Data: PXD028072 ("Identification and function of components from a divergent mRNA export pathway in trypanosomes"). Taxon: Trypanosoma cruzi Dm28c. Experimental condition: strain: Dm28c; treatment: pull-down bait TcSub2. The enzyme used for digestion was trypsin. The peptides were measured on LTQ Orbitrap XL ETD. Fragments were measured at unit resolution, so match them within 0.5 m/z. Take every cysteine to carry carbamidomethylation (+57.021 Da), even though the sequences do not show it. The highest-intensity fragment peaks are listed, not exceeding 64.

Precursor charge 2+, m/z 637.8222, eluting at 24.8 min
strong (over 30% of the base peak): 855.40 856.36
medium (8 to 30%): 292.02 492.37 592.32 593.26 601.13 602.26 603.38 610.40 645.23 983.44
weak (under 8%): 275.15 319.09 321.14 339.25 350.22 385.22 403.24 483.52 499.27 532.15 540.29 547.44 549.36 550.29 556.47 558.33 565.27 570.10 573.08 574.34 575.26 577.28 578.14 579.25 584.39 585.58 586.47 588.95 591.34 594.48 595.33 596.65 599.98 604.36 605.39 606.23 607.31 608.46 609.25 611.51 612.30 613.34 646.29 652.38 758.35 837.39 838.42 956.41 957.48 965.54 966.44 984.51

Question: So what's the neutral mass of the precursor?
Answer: Mass (neutral) 1273.630 Da, computed as (m/z − 1.00728) × 2.

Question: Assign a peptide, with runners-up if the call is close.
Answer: YQKPIPNDGDK (high)

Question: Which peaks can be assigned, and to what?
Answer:
319.09	y3
645.23	y6
758.35	y7
855.40	y8
983.44	y9
492.37	y9^2+
292.02	b2
956.41	b8
837.39	y8-H2O
499.27	b4-H2O
602.26	a5
646.29	y6 iso1
856.36	y8 iso1
957.48	b8 iso1
984.51	y9 iso1

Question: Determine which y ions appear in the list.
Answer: y3, y6, y7, y8 and y9.

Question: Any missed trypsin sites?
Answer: No.

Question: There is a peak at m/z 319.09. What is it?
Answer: m/z 319.09 is assigned as y3, that is, the last 3 residues (GDK), charge 1+.